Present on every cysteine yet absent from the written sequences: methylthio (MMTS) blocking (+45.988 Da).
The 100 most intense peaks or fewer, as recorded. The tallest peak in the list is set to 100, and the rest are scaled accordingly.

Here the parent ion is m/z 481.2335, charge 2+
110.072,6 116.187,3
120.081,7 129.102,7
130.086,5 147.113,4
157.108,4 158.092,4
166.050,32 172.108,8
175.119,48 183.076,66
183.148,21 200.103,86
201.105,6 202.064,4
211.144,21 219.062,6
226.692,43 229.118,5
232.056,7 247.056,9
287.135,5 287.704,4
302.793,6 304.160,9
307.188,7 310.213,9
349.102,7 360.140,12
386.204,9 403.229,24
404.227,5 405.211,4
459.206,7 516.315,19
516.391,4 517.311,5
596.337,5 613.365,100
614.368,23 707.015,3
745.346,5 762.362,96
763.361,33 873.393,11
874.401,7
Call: AQCPIVER [99%]
Monoisotopic mass: 960.4521 Da | Mass error: +0.4 ppm | Share of listed intensity explained: 82% | Cleavages seen: 6 of 7 | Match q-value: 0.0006 | From protein: Small ribosomal subunit protein uS7 (RPS5, P46782) | Taxon: Homo sapiens | Residues the ladder does not order: A1-Q2
Matched peaks: y1 = 175.119; y2 = 304.160; y3 = 403.229; y4 = 516.315; y5 = 613.365; y5++ = 307.188; y6 = 762.362; b2 = 200.103; b3 = 349.102; y1-H2O = 157.108; y1-NH3 = 158.092; y2-NH3 = 287.135; y3-NH3 = 386.204; y5-NH3 = 596.337; y6-NH3 = 745.346; y7-NH3 = 873.393; b2-NH3 = 183.076; a2 = 172.108; internal PI-CO = 183.148; internal PI = 211.144; internal CP-CO = 219.062; internal VE = 229.118; internal CP = 247.056; internal PIV = 310.213; internal CPI = 360.140; internal CPIV = 459.206; b2 13C = 201.105; y5 13C = 614.368; y6 13C = 763.361; y7-NH3 13C = 874.401

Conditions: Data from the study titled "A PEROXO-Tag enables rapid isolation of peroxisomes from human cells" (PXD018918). The sample derives from Homo sapiens. Experimental condition: strain: HEK293T; material: whole-cell lysate; extract: none (whole-cell digest); pool: Control-PEROXO and HA-PEROXO cells combined, high pH fractionated. Enzymatic digestion was performed using trypsin. Instrument | Q Exactive HF-X.